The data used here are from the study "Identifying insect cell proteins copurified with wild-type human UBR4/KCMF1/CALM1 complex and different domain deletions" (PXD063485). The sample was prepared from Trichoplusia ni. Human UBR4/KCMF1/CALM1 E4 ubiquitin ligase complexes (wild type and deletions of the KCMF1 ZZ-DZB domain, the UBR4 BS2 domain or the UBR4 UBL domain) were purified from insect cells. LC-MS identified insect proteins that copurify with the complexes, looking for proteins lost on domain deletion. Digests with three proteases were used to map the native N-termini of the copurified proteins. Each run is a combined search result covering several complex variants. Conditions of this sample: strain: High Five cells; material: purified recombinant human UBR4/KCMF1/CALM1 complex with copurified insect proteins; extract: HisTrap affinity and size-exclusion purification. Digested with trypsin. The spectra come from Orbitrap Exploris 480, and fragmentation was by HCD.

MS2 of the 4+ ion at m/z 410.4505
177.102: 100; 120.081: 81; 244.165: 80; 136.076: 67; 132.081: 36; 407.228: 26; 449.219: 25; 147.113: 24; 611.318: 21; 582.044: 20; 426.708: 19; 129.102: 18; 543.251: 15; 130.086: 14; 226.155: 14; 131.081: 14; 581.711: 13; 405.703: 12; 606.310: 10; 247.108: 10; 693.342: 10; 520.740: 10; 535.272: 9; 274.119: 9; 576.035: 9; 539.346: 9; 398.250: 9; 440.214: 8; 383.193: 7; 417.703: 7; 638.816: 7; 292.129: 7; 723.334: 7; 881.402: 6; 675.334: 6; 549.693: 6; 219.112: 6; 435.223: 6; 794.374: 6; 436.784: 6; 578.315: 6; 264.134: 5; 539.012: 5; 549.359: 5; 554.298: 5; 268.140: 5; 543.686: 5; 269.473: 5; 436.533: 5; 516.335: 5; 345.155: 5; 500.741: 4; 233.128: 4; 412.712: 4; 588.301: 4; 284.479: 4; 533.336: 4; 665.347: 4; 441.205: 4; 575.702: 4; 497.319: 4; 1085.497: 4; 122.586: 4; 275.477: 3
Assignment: [+57.0215]-FSAPRHGSMGFYPK
Estimated confidence: favoured
What each peak is:
Imm-F	120.08
y2++	122.59
y1-H2O	129.10
y1-NH3	130.09
Imm-Y	136.08
y1	147.11
a1	177.10
y2-H2O	226.16
y2	244.17
a2	264.13
b2-H2O	274.12
b2	292.13
b3-H2O	345.16
b7++	405.70
y3	407.23
b8-H2O++	440.21
b8++	449.22
internal-PRHGS	535.27
b10++	543.25
y4	554.30
y5	611.32
y11++	638.82
b10	1085.50